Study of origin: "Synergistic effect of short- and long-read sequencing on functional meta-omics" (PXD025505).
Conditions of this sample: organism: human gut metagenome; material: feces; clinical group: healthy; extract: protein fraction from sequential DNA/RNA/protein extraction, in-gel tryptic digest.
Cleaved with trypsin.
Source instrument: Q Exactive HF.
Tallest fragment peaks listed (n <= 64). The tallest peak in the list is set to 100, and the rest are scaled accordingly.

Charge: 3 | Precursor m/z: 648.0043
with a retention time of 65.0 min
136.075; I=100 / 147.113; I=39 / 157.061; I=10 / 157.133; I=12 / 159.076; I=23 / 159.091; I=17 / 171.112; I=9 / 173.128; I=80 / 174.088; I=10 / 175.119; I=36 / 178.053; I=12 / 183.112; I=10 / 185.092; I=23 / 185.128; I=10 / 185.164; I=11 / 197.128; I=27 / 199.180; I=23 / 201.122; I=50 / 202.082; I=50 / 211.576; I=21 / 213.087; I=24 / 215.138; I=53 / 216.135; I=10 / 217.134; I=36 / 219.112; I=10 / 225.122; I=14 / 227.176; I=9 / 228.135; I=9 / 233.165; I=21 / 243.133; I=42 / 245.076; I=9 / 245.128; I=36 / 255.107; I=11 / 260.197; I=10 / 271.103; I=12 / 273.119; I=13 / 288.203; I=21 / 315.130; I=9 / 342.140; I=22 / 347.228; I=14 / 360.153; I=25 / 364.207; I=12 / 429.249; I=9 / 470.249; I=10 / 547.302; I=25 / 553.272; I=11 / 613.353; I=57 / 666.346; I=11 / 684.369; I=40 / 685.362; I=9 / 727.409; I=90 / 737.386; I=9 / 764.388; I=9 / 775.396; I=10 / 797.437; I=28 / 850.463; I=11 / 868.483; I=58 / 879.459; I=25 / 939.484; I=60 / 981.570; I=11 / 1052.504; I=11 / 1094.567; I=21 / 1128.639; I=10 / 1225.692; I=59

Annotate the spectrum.
173.128 (a2), 183.112 (b2-H2O), 201.122 (b2), 255.107 (internal-NSA-H2O), 260.197 (y2), 273.119 (internal-NSA), 347.228 (y3), 360.153 (internal-DPF), 429.249 (internal-PFIA), 547.302 (y5), 613.353 (y11²⁺), 666.346 (y6-H2O), 684.369 (y6), 797.437 (y7), 850.463 (y8-H2O), 868.483 (y8), 981.570 (y9), 1128.639 (y10), 1225.692 (y11)

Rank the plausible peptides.
ISNSAEDPFIAIHAESKL
Confidence: confident

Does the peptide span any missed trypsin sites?
The sequence shows 1: after K17.

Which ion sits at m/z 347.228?
The peak at m/z 347.228 is assigned to y3, which represents the last 3 residues (SKL), charge 1+.

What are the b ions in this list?
b2.

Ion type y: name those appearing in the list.
y2, y3, y5, y6, y7, y8, y9, y10 and y11.